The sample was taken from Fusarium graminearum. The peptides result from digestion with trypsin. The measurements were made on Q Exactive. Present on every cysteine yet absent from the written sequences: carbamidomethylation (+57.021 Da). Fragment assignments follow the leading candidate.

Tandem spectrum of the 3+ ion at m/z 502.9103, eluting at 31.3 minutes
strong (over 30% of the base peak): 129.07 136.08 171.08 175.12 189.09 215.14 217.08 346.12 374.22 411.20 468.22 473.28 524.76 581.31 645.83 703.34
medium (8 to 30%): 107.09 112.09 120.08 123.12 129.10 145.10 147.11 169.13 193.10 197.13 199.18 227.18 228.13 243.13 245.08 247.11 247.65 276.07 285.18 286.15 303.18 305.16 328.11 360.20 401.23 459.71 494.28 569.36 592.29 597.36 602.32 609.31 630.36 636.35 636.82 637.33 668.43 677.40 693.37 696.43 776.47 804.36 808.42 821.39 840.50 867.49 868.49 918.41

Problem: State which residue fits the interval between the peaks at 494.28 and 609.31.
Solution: The separation is 115.03, consistent with aspartate (D) at residue mass 115.03.

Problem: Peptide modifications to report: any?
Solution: No, none to report.

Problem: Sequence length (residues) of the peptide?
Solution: Its length is 12 residues.

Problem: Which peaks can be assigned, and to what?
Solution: 112.09 (imm. R-NH3); 136.08 (imm. Y); 175.12 (y1); 189.09 (a2); 199.18 (internal-II-CO); 215.14 (internal-EI-CO); 217.08 (b2); 227.18 (internal-II); 228.13 (internal-IN); 243.13 (internal-EI); 245.08 (internal-DE); 247.65 (y3²⁺); 305.16 (y4²⁺); 328.11 (b3-H2O); 346.12 (b3); 411.20 (y6²⁺); 459.71 (y7-NH3²⁺); 468.22 (y7²⁺); 494.28 (y3); 524.76 (y8²⁺); 581.31 (y9²⁺); 592.29 (y4-NH3); 609.31 (y4); 636.82 (y10-H2O²⁺); 637.33 (y10-H2O²⁺ iso1); 645.83 (y10²⁺); 703.34 (y11²⁺); 804.36 (y6-NH3); 821.39 (y6); 918.41 (y7-NH3)

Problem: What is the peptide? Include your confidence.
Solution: TDEIINPDDYRR [99%]
Another precursor seems to contribute: LMRPVVNGYVAQR (3+), giving 303.18 (y2); 374.22 (y3); 401.23 (b3); 473.28 (y4); 597.36 (b5); 636.35 (y5); 693.37 (y6); 867.49 (b8)